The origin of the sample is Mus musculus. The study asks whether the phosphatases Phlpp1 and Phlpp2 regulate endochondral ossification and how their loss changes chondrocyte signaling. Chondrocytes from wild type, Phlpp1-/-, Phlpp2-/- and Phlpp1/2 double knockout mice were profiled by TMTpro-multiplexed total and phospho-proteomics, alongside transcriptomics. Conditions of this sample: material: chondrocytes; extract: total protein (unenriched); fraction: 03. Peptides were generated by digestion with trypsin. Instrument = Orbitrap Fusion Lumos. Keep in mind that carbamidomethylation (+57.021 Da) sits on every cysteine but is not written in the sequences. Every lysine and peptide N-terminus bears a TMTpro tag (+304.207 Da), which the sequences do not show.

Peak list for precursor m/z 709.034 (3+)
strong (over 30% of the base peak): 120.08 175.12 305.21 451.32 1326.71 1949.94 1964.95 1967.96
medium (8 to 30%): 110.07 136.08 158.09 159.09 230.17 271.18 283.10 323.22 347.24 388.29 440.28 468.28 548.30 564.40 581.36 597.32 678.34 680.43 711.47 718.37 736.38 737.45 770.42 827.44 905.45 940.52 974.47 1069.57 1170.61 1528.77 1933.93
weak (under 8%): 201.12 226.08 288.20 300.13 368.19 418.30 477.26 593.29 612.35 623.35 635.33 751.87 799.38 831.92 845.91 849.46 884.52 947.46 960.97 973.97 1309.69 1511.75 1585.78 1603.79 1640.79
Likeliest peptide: YESDRTELGFTSFIR, almost certain
Theoretical neutral mass: 2124.0812 Da | Share of listed intensity explained: 44% | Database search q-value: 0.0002 | Species: Mus musculus
Identified fragments:
  120.08 imm(F)
  136.08 imm(Y)
  158.09 y1-NH3
  175.12 y1
  271.18 y2-NH3
  288.20 y2
  305.21 cleaved tag
  440.28 a1
  468.28 b1
  593.29 b7²⁺
  597.32 b2
  623.35 y5
  678.34 b9²⁺
  751.87 b10²⁺
  770.42 y6
  799.38 b4
  827.44 y7
  845.91 b12²⁺
  940.52 y8
  1069.57 y9
  1170.61 y10
  1309.69 y11-NH3
  1326.71 y11
  1511.75 y13-NH3
  1528.77 y13
  1585.78 b11-H2O
  1603.79 b11
  1640.79 y14-NH3
  1933.93 b14-NH3